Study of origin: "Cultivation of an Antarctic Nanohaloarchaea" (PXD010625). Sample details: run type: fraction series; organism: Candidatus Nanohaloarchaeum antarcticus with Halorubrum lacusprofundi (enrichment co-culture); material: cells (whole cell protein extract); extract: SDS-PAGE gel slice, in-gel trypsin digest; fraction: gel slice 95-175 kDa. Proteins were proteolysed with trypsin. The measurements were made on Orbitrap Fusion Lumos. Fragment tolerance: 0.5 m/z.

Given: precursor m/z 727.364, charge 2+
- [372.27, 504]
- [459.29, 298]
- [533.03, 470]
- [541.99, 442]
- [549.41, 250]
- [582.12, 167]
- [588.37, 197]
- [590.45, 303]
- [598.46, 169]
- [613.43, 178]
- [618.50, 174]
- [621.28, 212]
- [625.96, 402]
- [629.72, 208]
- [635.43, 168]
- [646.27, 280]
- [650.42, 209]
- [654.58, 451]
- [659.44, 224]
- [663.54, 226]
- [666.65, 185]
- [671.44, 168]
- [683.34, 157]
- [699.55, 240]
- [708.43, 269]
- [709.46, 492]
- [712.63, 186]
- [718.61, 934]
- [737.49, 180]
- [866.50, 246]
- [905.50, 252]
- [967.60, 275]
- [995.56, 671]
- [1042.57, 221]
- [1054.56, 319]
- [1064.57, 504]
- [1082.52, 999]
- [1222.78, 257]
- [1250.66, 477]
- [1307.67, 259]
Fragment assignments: 372.27 y4, 459.29 y5, 905.50 y9, 1042.57 y10, 549.41 b5, 737.49 b7, 866.50 b8, 995.56 b9, 1082.52 b10, 541.99 b10(2+), 590.45 b11(2+), 1250.66 b12, 625.96 b12(2+), 1307.67 b13, 654.58 b13(2+), 1064.57 b10-H2O, 588.37 y6 or b6-H2O, 718.61 precursor-H2O(2+)
Proposed peptides:
1. RGVVHGMEESPAGK (prob. 99%)
Elemental formula: C60H100N20O20S
Matched intensity: 59%
Bonds covered: 9 of 13
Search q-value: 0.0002
Observed mass: 1452.713 Da
Order not fixed by the main ion series: R1-V4, G6-M7